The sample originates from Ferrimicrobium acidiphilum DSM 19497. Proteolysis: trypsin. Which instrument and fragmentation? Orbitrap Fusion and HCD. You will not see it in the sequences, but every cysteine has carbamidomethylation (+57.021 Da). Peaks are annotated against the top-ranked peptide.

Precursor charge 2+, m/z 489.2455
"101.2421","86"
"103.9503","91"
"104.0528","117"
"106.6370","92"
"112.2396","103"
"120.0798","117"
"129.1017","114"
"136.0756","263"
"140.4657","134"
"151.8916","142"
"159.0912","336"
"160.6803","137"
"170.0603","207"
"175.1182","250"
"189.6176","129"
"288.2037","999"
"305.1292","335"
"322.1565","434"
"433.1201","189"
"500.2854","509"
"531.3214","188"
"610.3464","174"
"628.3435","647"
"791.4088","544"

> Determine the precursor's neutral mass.
Neutral mass: 976.476 Da; formula: (m/z − 1.00728) × 2.

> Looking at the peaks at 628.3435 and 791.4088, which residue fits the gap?
Difference 163.0653, in line with tyrosine (Y) (residue mass 163.0633).

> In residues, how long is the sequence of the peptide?
Residues: 7.

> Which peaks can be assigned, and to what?
y1 +R (175.1182), y2 +L (288.2037), y4 +PD (500.2854), y5 +Q (628.3435), y6 +Y (791.4088), a2 (322.1565), immonium Y (136.0756), immonium W (159.0912)

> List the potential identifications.
WYQPDLR (secure)

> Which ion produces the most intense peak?
Ion y2 is the peak at m/z 288.2037: the last 2 residues (LR), charge 1+.

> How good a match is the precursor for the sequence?
Theoretical m/z 489.2456; mass error -0.2 ppm.

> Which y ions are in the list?
y1, y2, y4, y5 and y6.